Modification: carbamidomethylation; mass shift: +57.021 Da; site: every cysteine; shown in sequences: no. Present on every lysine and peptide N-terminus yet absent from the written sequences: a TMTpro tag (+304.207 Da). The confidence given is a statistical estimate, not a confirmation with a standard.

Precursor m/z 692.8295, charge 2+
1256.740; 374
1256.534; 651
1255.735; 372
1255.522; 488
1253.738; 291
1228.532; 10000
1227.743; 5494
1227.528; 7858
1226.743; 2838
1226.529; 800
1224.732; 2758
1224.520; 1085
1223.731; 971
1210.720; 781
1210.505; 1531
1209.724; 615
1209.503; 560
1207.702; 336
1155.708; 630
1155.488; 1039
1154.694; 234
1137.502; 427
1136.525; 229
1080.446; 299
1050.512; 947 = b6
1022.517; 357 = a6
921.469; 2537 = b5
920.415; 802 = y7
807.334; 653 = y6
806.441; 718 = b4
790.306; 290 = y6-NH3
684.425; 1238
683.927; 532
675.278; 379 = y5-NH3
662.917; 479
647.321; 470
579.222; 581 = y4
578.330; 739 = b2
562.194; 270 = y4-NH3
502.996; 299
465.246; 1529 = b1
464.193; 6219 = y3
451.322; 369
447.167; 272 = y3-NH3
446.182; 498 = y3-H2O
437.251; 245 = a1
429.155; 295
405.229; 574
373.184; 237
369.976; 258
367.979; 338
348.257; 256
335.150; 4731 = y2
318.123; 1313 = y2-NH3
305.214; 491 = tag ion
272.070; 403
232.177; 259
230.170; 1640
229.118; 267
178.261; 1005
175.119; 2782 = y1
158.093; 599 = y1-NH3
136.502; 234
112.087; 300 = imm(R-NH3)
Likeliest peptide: CIDIDECR
Est. probability: 0.50
Close rivals: CLDIDECR, 0.50
These differ only by I and L, which have the same mass.

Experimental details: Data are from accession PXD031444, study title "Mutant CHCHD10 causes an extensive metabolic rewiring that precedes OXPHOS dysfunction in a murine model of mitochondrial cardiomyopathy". Organism: Mus musculus. Sample conditions: material: heart. Digest: trypsin. For these measurements the instrument was Orbitrap Fusion Lumos and fragmentation was done by HCD.